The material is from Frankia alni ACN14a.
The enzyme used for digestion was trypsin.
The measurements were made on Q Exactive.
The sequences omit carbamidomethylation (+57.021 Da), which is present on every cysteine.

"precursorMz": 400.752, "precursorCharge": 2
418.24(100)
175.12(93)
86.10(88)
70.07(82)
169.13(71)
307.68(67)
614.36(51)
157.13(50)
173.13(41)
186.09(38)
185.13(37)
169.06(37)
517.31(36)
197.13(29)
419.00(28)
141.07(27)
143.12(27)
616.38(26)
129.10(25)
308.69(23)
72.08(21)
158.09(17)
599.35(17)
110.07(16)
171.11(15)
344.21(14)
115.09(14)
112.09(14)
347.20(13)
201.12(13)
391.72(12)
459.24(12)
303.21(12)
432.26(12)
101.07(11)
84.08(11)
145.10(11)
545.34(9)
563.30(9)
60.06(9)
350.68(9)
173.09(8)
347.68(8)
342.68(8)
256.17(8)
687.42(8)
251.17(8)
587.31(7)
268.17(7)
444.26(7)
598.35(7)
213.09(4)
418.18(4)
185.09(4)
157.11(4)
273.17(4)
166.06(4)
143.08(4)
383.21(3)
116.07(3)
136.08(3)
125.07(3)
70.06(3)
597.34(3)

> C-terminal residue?
Arginine (R).

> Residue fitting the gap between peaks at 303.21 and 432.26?
The interval measures 129.05 and matches glutamate (E), residue mass 129.04.

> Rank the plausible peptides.
LAAIEKR (prob. 0.99)

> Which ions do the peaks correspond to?
84.08 = imm. K-NH3; 86.10 = imm. L/I; 112.09 = imm. R-NH3; 157.11 = y1-H2O; 157.13 = a2; 158.09 = y1-NH3; 175.12 = y1; 185.13 = b2; 256.17 = b3; 273.17 = y4²⁺; 303.21 = y2; 308.69 = y5²⁺; 344.21 = y6²⁺; 432.26 = y3; 545.34 = y4; 599.35 = y5-NH3; 616.38 = y5; 687.42 = y6

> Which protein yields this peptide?
Enzyme putative FAD/NAD(P)-binding domain (FRAAL4528, Q0RH63), residues 72 to 78.

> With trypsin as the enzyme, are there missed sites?
1, on the C-terminal side of K6.

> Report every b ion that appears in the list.
b2 and b3.